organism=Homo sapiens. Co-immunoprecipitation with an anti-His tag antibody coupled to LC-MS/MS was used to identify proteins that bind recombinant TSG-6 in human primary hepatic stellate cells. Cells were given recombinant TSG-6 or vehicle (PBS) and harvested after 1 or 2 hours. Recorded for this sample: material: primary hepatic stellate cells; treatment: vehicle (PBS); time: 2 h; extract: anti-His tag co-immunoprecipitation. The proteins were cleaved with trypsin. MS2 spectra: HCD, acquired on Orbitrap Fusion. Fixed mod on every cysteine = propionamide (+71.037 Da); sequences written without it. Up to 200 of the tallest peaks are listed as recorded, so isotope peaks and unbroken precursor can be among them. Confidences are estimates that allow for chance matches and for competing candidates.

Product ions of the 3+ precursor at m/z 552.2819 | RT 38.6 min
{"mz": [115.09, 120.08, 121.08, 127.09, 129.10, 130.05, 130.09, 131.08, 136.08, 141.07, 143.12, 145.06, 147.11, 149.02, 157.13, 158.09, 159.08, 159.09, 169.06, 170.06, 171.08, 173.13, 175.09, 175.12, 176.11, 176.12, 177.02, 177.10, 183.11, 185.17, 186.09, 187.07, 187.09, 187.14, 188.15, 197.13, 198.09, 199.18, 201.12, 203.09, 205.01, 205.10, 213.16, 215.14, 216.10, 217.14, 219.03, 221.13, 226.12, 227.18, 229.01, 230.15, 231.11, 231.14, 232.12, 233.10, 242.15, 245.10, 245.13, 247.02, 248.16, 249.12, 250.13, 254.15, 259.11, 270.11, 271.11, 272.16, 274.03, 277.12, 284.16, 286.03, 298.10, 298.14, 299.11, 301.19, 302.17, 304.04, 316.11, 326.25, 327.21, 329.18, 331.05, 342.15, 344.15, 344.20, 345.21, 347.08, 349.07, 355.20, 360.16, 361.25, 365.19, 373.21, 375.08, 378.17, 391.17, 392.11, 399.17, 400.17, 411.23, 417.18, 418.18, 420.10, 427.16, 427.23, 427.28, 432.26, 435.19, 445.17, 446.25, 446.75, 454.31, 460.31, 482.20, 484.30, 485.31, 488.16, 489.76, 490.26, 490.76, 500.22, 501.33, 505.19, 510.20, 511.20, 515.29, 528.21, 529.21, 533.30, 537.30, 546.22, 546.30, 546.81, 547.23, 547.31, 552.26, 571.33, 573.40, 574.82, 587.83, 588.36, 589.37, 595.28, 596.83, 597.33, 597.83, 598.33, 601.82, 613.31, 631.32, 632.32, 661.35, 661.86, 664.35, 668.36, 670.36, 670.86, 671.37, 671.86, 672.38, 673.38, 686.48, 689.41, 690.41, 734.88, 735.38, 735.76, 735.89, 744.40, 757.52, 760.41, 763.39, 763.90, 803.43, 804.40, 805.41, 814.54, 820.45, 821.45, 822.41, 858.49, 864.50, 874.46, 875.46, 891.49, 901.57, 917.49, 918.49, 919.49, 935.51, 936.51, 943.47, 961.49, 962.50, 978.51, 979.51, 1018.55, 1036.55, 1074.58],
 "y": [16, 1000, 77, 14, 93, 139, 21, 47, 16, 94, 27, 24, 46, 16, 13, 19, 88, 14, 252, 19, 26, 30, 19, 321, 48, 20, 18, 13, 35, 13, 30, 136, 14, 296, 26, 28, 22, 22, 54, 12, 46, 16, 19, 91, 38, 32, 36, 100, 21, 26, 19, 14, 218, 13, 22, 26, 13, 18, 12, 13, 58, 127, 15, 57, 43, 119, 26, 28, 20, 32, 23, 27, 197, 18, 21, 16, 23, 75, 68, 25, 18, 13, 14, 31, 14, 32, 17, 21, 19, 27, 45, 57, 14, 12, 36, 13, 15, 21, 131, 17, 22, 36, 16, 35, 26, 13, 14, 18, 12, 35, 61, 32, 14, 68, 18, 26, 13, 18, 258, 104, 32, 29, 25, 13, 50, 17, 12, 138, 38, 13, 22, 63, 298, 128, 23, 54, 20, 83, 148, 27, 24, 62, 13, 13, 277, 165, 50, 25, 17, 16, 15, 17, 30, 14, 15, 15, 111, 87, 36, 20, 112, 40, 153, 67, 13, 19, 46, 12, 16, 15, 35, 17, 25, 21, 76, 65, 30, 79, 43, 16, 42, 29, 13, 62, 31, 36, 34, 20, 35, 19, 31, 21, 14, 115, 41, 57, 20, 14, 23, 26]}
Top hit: EGEFTLSAMTSGIRR
Match confidence: 99%
Chemical formula: C69H115N21O24S
Calculated monoisotopic mass: 1653.8145 Da
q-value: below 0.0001
Source protein: Myosin phosphatase Rho-interacting protein (MPRIP, Q6WCQ1)
Residues: 458-472
What each peak is:
  120.08 imm F
  175.12 y1
  546.30 y10^2
  187.14 int TL-28
  596.83 y11^2
  489.76 y9^2
  169.06 b2-18
  231.11 int FT-18
  298.10 b3-18
  597.33 y11^2+i
  187.07 b2
  546.81 y10^2+i
  249.12 int FT
  961.49 y9-17
  672.38 y6-17
  670.36 y12^2
  490.26 y9^2+i
  221.13 int FT-28
  215.14 int TL
  159.08 a2
  670.86 y12^2+i
  571.33 y5-17
  121.08 imm F+i
  803.43 y7-17
  316.11 b3
  689.41 y6
  546.22 b5-18
  588.36 y5
  874.46 y8-17
  446.25 y8^2
  254.15 int LSA-18
  978.51 y9
  201.12 int LS
  547.31 y10^2+2i
  597.83 y11^2+2i
  360.16 int EFT-18
  259.11 int EF-18
  820.45 y7
  962.50 y9-17+i
  673.38 y6-17+i
  891.49 y8
  671.37 y12^2+2i
  183.11 int LS-18
  445.17 b4-18
  490.76 y9^2+2i
  446.75 y8^2+i
  277.12 int EF
  875.46 y8-17+i
  661.35 y12-18^2
  173.13 int LS-28
  197.13 int TL-18
  272.16 int LSA
  1074.58 y10-17
  233.10 int MT
  188.15 int TL-28+i
  484.30 y4-17
  598.33 y11^2+3i
  763.39 y14^2
  501.33 y4
  145.06 int SG
  587.83 y11-18^2
  284.16 int TLS-18
  302.17 int TLS
  547.23 b5-18+i
  232.12 int FT-18+i
  537.30 y10-18^2
  763.90 y14^2+i
  299.11 b3-18+i
  979.51 y9+i
  176.12 y1+i
  175.09 int AM-28
  734.88 y13^2
  158.09 y1-17
  170.06 b2-18+i
  821.45 y7+i
  205.10 int MT-28
  391.17 int SAMT
  250.13 int FT+i
  661.86 y12-18^2+i
  427.28 y3-17
  378.17 int EFT
  589.37 y5+i
  485.31 y4-17+i
  690.41 y6+i
  373.21 int TLSA
  435.19 int GEFT
  203.09 int AM